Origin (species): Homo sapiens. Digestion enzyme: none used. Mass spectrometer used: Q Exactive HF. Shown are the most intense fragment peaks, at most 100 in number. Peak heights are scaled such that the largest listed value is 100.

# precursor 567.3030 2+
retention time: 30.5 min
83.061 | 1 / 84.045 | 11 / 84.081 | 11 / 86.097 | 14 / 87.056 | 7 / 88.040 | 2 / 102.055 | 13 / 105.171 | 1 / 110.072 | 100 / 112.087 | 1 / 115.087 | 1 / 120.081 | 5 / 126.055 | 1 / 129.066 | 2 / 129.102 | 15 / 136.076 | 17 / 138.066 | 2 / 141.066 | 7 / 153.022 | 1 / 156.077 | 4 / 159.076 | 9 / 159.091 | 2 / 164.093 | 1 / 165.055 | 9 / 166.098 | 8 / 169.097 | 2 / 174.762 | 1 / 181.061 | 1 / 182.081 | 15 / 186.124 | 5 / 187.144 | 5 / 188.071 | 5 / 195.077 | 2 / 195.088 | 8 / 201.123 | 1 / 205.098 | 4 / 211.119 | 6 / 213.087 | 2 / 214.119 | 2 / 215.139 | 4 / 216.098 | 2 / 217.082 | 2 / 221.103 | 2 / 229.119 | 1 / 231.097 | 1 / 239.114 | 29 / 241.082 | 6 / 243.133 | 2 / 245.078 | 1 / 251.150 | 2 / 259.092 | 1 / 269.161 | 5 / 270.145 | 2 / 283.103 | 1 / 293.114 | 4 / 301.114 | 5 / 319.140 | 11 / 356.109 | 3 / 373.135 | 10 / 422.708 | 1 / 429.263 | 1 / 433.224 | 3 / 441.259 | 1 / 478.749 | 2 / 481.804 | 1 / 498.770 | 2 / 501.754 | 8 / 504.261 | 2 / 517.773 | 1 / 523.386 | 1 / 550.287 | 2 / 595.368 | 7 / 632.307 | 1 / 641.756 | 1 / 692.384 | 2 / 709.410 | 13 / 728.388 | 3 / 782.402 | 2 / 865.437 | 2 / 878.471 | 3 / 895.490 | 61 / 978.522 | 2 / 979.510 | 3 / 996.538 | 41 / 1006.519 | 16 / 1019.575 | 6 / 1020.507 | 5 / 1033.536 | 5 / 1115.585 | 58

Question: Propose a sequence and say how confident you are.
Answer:
#1 HTWNGIRHL (0.99)

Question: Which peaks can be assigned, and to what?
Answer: 110.072 -> imm(H) | 895.490 -> y7+ | 996.538 -> y8+ | 239.114 -> b2+ | 86.097 -> imm(L/I) | 709.410 -> y6+ | 501.754 -> b8++ | 87.056 -> imm(N) | 595.368 -> y5+ | 211.119 -> a2+ | 269.161 -> y2+ | 433.224 -> b7++ | 979.510 -> y8-NH3+ | 865.437 -> b7+ | 978.522 -> y8-H2O+ | 251.150 -> y2-H2O+ | 498.770 -> y8++ | 692.384 -> y6-NH3+ | 221.103 -> b2-H2O+ | 159.091 -> imm(W) | 441.259 -> int(NGIR) | 112.087 -> imm(R-NH3)

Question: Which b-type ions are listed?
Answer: b2, b7 and b8.

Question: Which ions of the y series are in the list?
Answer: y2, y5, y6, y7 and y8.